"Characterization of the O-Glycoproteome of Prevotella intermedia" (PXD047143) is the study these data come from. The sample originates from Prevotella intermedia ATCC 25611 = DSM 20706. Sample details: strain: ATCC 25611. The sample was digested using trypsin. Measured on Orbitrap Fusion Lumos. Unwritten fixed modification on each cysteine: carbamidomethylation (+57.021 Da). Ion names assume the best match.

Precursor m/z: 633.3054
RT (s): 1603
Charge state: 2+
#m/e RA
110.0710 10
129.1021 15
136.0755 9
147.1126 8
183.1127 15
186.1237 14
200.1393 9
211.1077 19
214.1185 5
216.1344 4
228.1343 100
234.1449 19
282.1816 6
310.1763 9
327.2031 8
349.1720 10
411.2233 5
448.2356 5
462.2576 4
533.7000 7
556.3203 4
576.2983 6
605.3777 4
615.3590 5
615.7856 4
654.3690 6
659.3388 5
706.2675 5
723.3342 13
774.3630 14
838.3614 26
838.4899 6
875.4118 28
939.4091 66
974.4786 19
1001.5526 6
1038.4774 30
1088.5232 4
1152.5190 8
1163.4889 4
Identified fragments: y1-H2O 129.1021 | y1 147.1126 | internal NV-CO 186.1237 | a2 200.1393 | b2-NH3 211.1077 | internal NV 214.1185 | y2-H2O 216.1344 | b2 228.1343 | y2 234.1449 | b3-NH3 310.1763 | b3 327.2031 | y3 349.1720 | b4-NH3 411.2233 | y4 462.2576 | y5 576.2983 | y6-CH4SO 659.3388 | y6 723.3342 | y7-CH4SO 774.3630 | y7 838.3614 | y8-CH4SO 875.4118 | y8 939.4091 | y9-CH4SO 974.4786 | y9 1038.4774 | y10-CH4SO 1088.5232 | y10 1152.5190
Match: LNVTDM(ox)NLDSK
Estimated probability: 99%
Mods: oxidation on M6; Calculated mass: 1264.5969 Da; Precursor mass error: -0.5 ppm; Matched intensity: 82%; Organism: Prevotella intermedia; Termini: one end was not made by the enzyme; Order not shown by the fragments: none